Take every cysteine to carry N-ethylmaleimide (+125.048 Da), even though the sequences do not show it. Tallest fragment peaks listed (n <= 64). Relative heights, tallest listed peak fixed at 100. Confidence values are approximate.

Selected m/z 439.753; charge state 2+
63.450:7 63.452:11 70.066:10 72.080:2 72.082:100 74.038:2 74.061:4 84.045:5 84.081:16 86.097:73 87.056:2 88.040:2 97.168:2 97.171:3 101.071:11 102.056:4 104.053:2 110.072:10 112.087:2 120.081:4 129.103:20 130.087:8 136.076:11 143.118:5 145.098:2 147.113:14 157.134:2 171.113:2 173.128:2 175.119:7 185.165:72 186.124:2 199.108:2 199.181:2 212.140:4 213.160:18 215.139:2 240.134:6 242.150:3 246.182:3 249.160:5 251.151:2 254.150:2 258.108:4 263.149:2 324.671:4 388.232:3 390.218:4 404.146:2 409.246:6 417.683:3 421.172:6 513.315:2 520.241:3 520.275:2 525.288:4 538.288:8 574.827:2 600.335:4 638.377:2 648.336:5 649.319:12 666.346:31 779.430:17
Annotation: y1 +K (147.113) | y2 +V (246.182) | y3 +Y (409.246) | y4 +E (538.288) | y5 +Q (666.346) | y6 +L (779.430) | y6²⁺ (390.218) | b2 +VL (213.160) | y1-H2O (129.103) | y1-NH3 (130.087) | y4-H2O (520.275) | y5-H2O (648.336) | y5-NH3 (649.319) | y5-H2O²⁺ (324.671) | a2 (185.165) | int LQ (242.150) | int QE (258.108) | int QEY (421.172) | int QEYV (520.241) | immonium V (72.080) | immonium E-H2O (84.045) | immonium K-NH3 (84.081) | immonium L/I (86.097) | immonium Q (101.071) | immonium E (102.056) | immonium Y (136.076)
Top hit: VLQEYVK
ID confidence: 99%
Close rivals: none in contention
Calculated monoisotopic mass: 877.4909 Da | Intensity explained: 61% | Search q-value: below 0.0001 | Neutral mass: 877.491 Da

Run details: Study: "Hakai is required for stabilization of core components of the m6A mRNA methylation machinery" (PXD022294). Sample: Drosophila melanogaster. Recorded for this sample: strain: S2R+; material: cells; genotype: control knockdown (lacZ dsRNA). The enzyme used for digestion was trypsin. Peptides were fragmented with HCD and the spectra were recorded on Q Exactive Plus.